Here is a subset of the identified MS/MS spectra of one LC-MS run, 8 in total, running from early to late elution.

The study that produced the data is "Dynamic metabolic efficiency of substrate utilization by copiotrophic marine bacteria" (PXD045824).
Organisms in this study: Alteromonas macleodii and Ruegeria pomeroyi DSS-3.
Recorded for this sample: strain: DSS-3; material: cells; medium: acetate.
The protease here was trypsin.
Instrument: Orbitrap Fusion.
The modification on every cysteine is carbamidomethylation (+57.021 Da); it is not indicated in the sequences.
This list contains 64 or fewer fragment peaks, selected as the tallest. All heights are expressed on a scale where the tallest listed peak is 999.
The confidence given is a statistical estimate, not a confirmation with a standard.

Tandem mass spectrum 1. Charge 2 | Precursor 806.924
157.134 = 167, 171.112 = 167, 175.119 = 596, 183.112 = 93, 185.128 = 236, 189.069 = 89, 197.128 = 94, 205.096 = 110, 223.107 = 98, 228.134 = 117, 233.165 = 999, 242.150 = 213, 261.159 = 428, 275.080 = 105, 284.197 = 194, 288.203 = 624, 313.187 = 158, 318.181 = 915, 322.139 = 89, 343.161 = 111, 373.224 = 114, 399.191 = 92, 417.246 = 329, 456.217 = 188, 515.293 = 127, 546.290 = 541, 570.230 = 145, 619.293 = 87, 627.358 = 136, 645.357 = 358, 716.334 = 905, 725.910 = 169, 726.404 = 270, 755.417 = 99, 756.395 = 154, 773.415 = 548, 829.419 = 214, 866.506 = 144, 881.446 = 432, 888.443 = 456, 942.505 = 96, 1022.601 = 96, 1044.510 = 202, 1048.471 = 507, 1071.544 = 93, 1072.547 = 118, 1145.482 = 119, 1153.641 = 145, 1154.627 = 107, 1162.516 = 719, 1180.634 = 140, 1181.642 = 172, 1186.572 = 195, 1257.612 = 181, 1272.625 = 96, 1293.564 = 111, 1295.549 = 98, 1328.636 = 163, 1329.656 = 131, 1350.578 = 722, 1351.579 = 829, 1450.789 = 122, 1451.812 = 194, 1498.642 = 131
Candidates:
- LGIAADELLPYGHDK with an M+1 precursor, probability 0.90
Molecular formula: C73H114N18O23 | Order not fixed by the main ion series: L1-G2, P10-Y11, G12-K15
Explained peaks:
- 171.11: b2
- 284.20: b3
- 456.22: y4
- 716.33: y6
- 829.42: y7
- 942.51: y8
- 1071.54: y9
- 1072.55: y9 iso1
- 1186.57: y10
- 1257.61: y11
- 1328.64: y12
Further peaks fit a co-eluting peptide: IFGMNCDQVEEIR [z=2] - y1 175.12, b2 261.16, y2 288.20, b3 318.18, y3 417.25, y4 546.29, y5 645.36, y6 773.42, y7 888.44, y8 1048.47, y9 1162.52, y11 1350.58

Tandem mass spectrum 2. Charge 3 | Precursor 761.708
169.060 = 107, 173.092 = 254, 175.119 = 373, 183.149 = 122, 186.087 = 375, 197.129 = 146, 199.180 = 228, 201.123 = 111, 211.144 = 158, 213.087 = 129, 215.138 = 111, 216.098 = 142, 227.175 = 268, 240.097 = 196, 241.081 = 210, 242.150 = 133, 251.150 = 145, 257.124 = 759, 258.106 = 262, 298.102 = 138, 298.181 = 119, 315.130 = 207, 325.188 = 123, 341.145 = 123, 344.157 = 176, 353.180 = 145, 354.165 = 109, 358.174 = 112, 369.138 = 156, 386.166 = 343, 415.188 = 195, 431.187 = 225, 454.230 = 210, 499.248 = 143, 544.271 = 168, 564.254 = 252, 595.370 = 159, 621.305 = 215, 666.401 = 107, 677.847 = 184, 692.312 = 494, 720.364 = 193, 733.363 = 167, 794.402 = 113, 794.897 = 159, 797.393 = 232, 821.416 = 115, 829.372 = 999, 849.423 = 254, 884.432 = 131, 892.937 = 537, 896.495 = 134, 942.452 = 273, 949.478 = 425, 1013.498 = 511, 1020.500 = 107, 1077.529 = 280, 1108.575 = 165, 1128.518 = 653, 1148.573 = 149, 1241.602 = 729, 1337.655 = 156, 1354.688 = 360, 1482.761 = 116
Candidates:
- AGQELSSQQILDAIHQCQTR, probability 0.99
Molecular formula: C93H155N31O34S | Protein's organism: Ruegeria pomeroyi | Order not fixed by the main ion series: A1-Q3, S7-Q9, C17-T19
Explained peaks:
- 175.12: y1
- 186.09: int. GQ
- 199.18: int. IL-28
- 201.12: int. LS
- 216.10: int. SQ
- 227.18: int. IL
- 240.10: b3-17
- 242.15: int. QI
- 251.15: int. IH
- 257.12: b3
- 258.11: int. QE
- 315.13: int. GQE
- 344.16: int. SQQ
- 358.17: a4
- 369.14: b4-17
- 386.17: b4
- 415.19: y6^2
- 431.19: int. SSQQ
- 499.25: b5
- 564.25: y4
- 621.31: y10^2
- 677.85: y11^2
- 692.31: y5
- 733.36: y12-17^2
- 797.39: y13-17^2
- 829.37: y6
- 849.42: y14^2
- 884.43: y15-17^2
- 892.94: y15^2
- 942.45: y7
- 949.48: y16^2
- 1013.50: y8
- 1128.52: y9
- 1241.60: y10
- 1337.66: y11-17
- 1354.69: y11
Further peaks fit a co-eluting peptide: TASPLILHLDNPDETAHLAVR [z=3] - b2 173.09, y5 595.37, y6 666.40, y8 896.50, y10 1108.58

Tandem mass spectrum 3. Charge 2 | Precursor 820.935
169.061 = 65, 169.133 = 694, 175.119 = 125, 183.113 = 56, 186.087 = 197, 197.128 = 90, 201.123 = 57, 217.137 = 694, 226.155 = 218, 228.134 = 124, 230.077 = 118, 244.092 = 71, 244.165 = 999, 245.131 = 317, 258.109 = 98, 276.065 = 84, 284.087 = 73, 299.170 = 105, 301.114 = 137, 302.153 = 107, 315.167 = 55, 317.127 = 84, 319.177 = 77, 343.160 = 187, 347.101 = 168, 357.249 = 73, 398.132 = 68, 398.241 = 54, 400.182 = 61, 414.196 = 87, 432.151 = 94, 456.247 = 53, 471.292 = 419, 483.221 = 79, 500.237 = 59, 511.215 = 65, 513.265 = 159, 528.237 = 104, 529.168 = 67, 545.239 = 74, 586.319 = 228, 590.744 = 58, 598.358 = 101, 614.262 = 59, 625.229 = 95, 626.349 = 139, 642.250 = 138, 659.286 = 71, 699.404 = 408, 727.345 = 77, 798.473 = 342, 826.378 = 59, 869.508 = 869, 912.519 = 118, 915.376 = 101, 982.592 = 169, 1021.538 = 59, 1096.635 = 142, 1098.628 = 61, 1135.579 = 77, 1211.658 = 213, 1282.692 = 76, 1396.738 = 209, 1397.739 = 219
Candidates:
- LMGQDNIAVLDGGLPK, probability 0.99
Molecular formula: C71H121N19O23S | Protein's organism: Ruegeria pomeroyi | Order not fixed by the main ion series: L1-M2, P15-K16
Explained peaks:
- 186.09: int. GQ
- 217.14: a2
- 226.16: y2-18
- 228.13: int. NI
- 230.08: int. DN
- 244.09: int. QD
- 244.17: y2
- 245.13: b2
- 299.17: int. NIA
- 301.11: int. GQD
- 302.15: b3
- 317.13: int. MGQ
- 343.16: int. DNI
- 357.25: y3
- 398.24: int. NIAV
- 414.20: int. DNIA
- 432.15: int. MGQD
- 471.29: y5
- 545.24: b5
- 586.32: y6
- 642.25: b6-17
- 659.29: b6
- 699.40: y7
- 798.47: y8
- 826.38: b8-17
- 869.51: y9
- 982.59: y10
- 1096.64: y11
- 1211.66: y12
- 1396.74: y14
- 1397.74: y14 iso1

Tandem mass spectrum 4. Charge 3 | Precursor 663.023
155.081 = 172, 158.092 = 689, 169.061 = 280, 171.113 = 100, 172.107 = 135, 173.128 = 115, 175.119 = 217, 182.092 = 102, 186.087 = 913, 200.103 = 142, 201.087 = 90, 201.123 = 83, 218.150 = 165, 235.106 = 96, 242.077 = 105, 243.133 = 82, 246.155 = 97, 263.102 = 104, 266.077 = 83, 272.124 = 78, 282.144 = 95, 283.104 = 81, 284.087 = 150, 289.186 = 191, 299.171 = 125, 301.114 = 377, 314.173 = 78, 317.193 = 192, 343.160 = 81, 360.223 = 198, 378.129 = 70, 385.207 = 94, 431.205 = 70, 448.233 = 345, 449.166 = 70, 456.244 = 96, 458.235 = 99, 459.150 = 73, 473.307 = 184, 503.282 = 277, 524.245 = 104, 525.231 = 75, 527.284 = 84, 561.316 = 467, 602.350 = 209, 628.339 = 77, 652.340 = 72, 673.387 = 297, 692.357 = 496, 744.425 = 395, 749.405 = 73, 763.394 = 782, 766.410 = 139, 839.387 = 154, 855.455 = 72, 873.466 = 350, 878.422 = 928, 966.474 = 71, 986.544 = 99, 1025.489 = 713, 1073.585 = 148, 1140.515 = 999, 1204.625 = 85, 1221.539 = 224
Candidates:
- QAVQDKLMSLEAAELAAAK, probability 0.99
Molecular formula: C85H147N23O29S | Protein's organism: Ruegeria pomeroyi | Order not fixed by the main ion series: Q1-A2, Q4-L7, A18-K19
Explained peaks:
- 172.11: a2
- 182.09: b2-18
- 200.10: b2
- 201.12: y2-17
- 218.15: y2
- 272.12: int. EAA
- 282.14: b3-17
- 289.19: y3
- 299.17: b3
- 314.17: int. LEA
- 343.16: int. VQD
- 360.22: y4
- 385.21: int. LEAA
- 473.31: y5
- 524.25: b5-18
- 525.23: b5-17
- 602.35: y6
- 652.34: b6-18
- 673.39: y7
- 744.43: y8
- 766.41: b7-17
- 855.46: y9-18
- 873.47: y9
- 986.54: y10
- 1073.59: y11
- 1204.63: y12
Further peaks fit a co-eluting peptide: NADFDAMLMAAR [z=2] - y1 175.12, b2 186.09, y2 246.16, b3 301.11, y3 317.19, y4 448.23, y5 561.32, y6 692.36, y7 763.39, y8 878.42, y9 1025.49, y10 1140.52

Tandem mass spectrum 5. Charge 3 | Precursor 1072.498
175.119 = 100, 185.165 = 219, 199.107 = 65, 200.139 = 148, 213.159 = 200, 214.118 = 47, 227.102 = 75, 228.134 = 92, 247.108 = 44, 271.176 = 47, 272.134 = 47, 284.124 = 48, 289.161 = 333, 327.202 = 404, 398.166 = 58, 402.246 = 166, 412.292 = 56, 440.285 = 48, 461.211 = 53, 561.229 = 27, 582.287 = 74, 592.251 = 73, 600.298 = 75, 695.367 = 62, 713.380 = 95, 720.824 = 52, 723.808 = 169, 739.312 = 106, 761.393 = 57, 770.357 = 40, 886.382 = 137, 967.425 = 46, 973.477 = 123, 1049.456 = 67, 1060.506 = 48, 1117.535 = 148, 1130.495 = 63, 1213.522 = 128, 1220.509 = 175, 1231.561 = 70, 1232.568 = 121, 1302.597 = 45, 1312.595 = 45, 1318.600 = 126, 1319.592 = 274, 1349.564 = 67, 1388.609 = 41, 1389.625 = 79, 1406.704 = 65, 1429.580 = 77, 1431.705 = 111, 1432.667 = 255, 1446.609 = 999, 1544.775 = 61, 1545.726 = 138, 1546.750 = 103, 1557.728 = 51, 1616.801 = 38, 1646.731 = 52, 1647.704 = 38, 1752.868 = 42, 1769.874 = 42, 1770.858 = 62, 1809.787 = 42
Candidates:
- IVNIGNQASDHTGVYTVPEGNYFFMGDNR, probability 0.99
Molecular formula: C141H207N39O46S | Protein's organism: Ruegeria pomeroyi | Order not fixed by the main ion series: I1-V2, G5-V14, T16-V17, G20-N21, G26-D27
Explained peaks:
- 175.12: y1
- 185.17: a2
- 199.11: int. PE-28
- 200.14: int. NI-28
- 213.16: b2
- 214.12: int. VN
- 227.10: int. PE
- 228.13: int. NI
- 272.13: y2-17
- 284.12: int. PEG
- 289.16: y2
- 327.20: b3
- 398.17: int. PEGN
- 412.29: a4
- 440.29: b4
- 461.21: y4
- 561.23: int. PEGNY
- 592.25: y5
- 723.81: y12^2
- 739.31: y6
- 886.38: y7
- 1049.46: y8
- 1220.51: y10
- 1349.56: y11
- 1388.61: y25^2
- 1406.70: b14
- 1429.58: y12-17
- 1446.61: y12
- 1646.73: y14
- 1752.87: b17-17
- 1769.87: b17
- 1809.79: y15
Further peaks fit a co-eluting peptide: GAGLETAILSNGSPDMLDGAVR [z=2] - y4 402.25, b7 600.30, b8 713.38, y7 761.39, y9 973.48, y10 1060.51, y11 1117.54, y13 1318.60, y15 1544.78

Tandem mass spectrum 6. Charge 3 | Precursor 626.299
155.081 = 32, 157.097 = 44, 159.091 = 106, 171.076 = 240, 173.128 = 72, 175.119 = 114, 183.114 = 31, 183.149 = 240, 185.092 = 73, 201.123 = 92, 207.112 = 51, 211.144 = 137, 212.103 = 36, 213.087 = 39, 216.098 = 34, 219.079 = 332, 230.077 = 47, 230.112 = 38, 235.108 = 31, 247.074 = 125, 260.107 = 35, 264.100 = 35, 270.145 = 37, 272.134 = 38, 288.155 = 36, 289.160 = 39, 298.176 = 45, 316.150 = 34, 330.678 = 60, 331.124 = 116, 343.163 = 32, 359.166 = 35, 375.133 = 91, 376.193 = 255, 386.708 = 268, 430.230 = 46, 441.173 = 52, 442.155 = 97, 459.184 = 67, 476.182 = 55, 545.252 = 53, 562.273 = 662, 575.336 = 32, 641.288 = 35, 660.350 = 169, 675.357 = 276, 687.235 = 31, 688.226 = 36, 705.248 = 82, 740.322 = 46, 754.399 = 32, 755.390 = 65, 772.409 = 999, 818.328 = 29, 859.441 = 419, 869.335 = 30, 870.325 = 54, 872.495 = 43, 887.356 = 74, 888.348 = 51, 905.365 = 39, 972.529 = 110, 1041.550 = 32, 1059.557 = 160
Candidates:
- DMQTNDLSLSPLWSNR, probability 0.99
Molecular formula: C79H125N23O28S | Protein's organism: Ruegeria pomeroyi | Order not fixed by the main ion series: D1-M2, N5-D6
Explained peaks:
- 157.10: int. SP-28
- 159.09: imm. W
- 173.13: int. LS-28
- 175.12: y1
- 183.11: int. LS-18
- 183.15: int. PL-28
- 185.09: int. SP
- 201.12: int. LS
- 211.14: int. PL
- 212.10: int. QT-18
- 216.10: int. TN
- 219.08: a2
- 230.08: int. ND
- 230.11: int. QT
- 247.07: b2
- 260.11: int. MQ
- 270.15: int. SLS-18
- 272.13: y2-17
- 288.16: int. SLS
- 289.16: y2
- 298.18: int. LSP
- 316.15: int. DLS
- 331.12: int. TND
- 343.16: int. NDL
- 359.17: y3-17
- 375.13: b3
- 376.19: y3
- 386.71: y6^2
- 459.18: int. QTND
- 476.18: b4
- 562.27: y4
- 675.36: y5
- 687.24: b6-18
- 688.23: b6-17
- 705.25: b6
- 754.40: y6-18
- 755.39: y6-17
- 772.41: y6
- 818.33: b7
- 859.44: y7
- 887.36: b8-18
- 888.35: b8-17
- 905.37: b8
- 972.53: y8
- 1041.55: y9-18
- 1059.56: y9

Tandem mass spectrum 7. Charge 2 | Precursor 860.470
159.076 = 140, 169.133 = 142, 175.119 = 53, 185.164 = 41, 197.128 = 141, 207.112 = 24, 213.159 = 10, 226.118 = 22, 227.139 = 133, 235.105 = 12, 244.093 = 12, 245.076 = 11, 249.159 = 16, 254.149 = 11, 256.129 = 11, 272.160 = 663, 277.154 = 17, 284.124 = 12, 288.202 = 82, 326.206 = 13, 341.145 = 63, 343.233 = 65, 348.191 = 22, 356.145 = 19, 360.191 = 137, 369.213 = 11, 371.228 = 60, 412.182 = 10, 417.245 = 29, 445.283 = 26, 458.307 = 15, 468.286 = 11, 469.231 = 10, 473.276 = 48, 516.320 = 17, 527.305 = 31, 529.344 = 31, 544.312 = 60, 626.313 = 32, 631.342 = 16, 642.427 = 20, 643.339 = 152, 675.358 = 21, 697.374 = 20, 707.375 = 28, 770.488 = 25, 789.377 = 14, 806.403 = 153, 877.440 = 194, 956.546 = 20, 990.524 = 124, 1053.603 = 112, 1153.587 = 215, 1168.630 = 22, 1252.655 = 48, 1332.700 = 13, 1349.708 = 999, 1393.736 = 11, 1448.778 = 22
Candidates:
- SALVPVYLAYPEELR, probability 0.99
Molecular formula: C81H126N18O23 | Protein's organism: Ruegeria pomeroyi | Order not fixed by the main ion series: S1-A2, P11-E12
Explained peaks:
- 159.08: b2
- 169.13: int. VP-28
- 175.12: y1
- 185.16: int. LV-28
- 197.13: int. VP
- 213.16: int. LV
- 249.16: int. YL-28
- 254.15: b3-18
- 272.16: b3
- 277.15: int. YL
- 288.20: y2
- 343.23: a4
- 348.19: int. YLA
- 356.15: int. PEE
- 360.19: int. PVY
- 371.23: b4
- 417.25: y3
- 468.29: b5
- 469.23: int. PEEL
- 473.28: int. PVYL
- 544.31: int. PVYLA
- 626.31: y5-17
- 643.34: y5
- 675.36: y11^2
- 707.38: int. PVYLAY
- 789.38: y6-17
- 806.40: y6
- 877.44: y7
- 990.52: y8
- 1153.59: y9
- 1252.66: y10
- 1349.71: y11
- 1448.78: y12
Further peaks fit a co-eluting peptide: AYEDETDESFPQDPGEQLAAVLR [z=3] - b2 235.11, y4 458.31, y5 529.34, y6 642.43, y7 770.49, y9 956.55, y10 1053.60, y11 1168.63, y13 1393.74

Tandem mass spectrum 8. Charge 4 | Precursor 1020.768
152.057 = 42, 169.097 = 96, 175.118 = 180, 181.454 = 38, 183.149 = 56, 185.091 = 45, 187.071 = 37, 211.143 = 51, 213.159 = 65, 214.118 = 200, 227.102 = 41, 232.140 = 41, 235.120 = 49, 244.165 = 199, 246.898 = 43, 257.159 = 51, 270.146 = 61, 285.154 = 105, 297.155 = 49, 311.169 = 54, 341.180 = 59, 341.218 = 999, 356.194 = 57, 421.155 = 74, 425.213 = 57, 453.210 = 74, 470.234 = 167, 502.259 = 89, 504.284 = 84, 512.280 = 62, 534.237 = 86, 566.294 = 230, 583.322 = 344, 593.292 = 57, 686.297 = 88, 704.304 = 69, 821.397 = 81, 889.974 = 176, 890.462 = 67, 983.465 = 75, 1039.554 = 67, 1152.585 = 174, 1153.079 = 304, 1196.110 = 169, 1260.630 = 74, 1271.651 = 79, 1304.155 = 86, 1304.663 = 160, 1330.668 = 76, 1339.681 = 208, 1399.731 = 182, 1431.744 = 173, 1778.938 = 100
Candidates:
- AAAAANIPYCLSTVASQSPEDLAPHIGPQAWFQLYPPK, probability 0.90
Molecular formula: C187H279N47O54S | Protein's organism: Ruegeria pomeroyi | Order not fixed by the main ion series: P8-Q17, P19-E20, D21-A23, P24-I26, G27-L34, P37-K38
Explained peaks:
- 169.10: int. AP
- 183.15: int. IP-28
- 185.09: int. SP
- 211.14: int. IP
- 214.12: b3
- 227.10: int. PE
- 235.12: int. PH
- 244.17: y2
- 257.16: a4
- 285.15: b4
- 297.16: int. PQA
- 341.22: y3
- 356.19: b5
- 421.16: int. PYC
- 453.21: b6-17
- 470.23: b6
- 504.28: y4
- 534.24: int. IPYC
- 566.29: b7-17
- 583.32: b7
- 889.97: y15^2
- 1039.55: y18^2
- 1152.59: y20^2
- 1153.08: y20^2 iso1
- 1196.11: y21^2
- 1260.63: y10-17
- 1330.67: y24-17^2
- 1431.74: y12
- 1778.94: y15